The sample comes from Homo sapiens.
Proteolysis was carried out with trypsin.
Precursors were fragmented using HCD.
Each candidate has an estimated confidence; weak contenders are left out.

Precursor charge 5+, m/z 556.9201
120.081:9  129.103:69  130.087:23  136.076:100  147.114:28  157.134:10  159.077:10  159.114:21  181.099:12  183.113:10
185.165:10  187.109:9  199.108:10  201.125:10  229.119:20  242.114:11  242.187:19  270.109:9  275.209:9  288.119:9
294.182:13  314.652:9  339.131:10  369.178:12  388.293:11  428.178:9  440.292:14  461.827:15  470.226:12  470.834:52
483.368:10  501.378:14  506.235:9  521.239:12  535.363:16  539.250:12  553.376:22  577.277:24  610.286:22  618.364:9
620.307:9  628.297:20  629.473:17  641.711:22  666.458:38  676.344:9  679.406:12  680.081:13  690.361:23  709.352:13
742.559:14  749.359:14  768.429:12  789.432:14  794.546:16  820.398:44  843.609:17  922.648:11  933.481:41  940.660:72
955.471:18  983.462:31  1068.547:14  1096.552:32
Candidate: IDATSASVLASRFDVSGYPTIKILKK (good)
PTMs: none; Calculated monoisotopic mass: 2779.5484 Da; Source protein: Protein disulfide-isomerase A4 (PDIA4, P13667); Residues: 120-145; Organism: Homo sapiens; Neutral mass: 2779.564 Da; Residues the ladder does not order: I1-D2, A3-V8, A10-Y18
Peak annotations: 136.08 -> imm(Y), 940.66 -> y8+, 129.10 -> y1-H2O+, 470.83 -> y8++, 666.46 -> internal PTIKIL, 147.11 -> y1+, 130.09 -> y1-NH3+, 553.38 -> internal PTIKI, 641.71 -> y17+++, 159.11 -> internal SV-CO, 229.12 -> b2+, 628.30 -> b7-H2O+, 242.19 -> internal IK, 843.61 -> y7+, 629.47 -> y5+, 461.83 -> y8-H2O++, 742.56 -> y6+, 440.29 -> internal PTIK, 501.38 -> y4+, 709.35 -> b14-NH3++, 470.23 -> b5-H2O+, 181.10 -> internal PT-H2O, 679.41 -> y18+++, 922.65 -> y8-H2O+, 388.29 -> y3+, 199.11 -> internal PT, 159.08 -> internal SA, 201.13 -> a2+, 483.37 -> y4-H2O+, 288.12 -> internal DAT, 506.24 -> internal SRFD, 187.11 -> internal SV, 120.08 -> imm(F), 270.11 -> internal DAT-H2O, 275.21 -> y2+